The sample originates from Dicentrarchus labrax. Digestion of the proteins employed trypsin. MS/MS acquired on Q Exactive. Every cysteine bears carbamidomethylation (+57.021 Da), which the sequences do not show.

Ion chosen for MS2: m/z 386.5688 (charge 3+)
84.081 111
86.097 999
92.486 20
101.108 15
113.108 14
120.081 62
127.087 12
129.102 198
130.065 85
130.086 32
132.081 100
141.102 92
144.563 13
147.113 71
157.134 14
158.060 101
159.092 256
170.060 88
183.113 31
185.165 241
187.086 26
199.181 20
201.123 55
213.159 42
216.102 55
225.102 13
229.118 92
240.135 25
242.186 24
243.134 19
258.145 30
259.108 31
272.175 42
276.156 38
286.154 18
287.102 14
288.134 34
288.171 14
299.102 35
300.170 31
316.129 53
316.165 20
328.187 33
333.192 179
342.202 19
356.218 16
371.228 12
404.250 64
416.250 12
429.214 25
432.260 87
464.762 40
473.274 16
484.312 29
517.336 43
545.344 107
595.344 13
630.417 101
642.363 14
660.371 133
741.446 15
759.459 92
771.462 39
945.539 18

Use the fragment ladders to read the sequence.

Taking the precursor at m/z 386.5688 with its charge of 3+, we get a neutral mass of 1156.685 Da.

The y ladder begins at 19.018 (water plus a proton) and is read from the C-terminus:
y1 147.113: +128.095 = K
y2 276.156: +129.043 = E
y3 404.250: +128.094 = K
y4 517.336: +113.086 = L/I
y5 630.417: +113.081 = L/I
y6 759.459: +129.042 = E
y7 945.539: +186.080 = W
MH+ exceeds the last y ion by 212.15, corresponding to possibly L/I + V

Result: [212.15]WELLKEK, incomplete where a mass is shown. Mass does not tell L from I, so L stands for either.

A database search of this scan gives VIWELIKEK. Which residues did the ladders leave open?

VI accounts for the 212.15 gap (calc. 212.152).
The whole peptide comes to 1156.686 Da, against 1156.685 measured.

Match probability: 99%
Matched peaks: 147.113 is y1+; 276.156 is y2+; 404.250 is y3+; 517.336 is y4+; 630.417 is y5+; 759.459 is y6+; 945.539 is y7+; 473.274 is y7++; 213.159 is b2+; 129.102 is y1-H2O+; 130.086 is y1-NH3+; 258.145 is y2-H2O+; 741.446 is y6-H2O+; 371.228 is y6-H2O++; 464.762 is y7-NH3++; 185.165 is a2+; 242.186 is internal-IK; 243.134 is internal-EL; 272.175 is internal-IW-CO; 288.134 is internal-WE-CO; 300.170 is internal-IW; 316.129 is internal-WE; 356.218 is internal-ELI; 429.214 is internal-IWE; 484.312 is internal-ELIK; 84.081 is Imm-K-NH3; 86.097 is Imm-L/I; 101.108 is Imm-K; 159.092 is Imm-W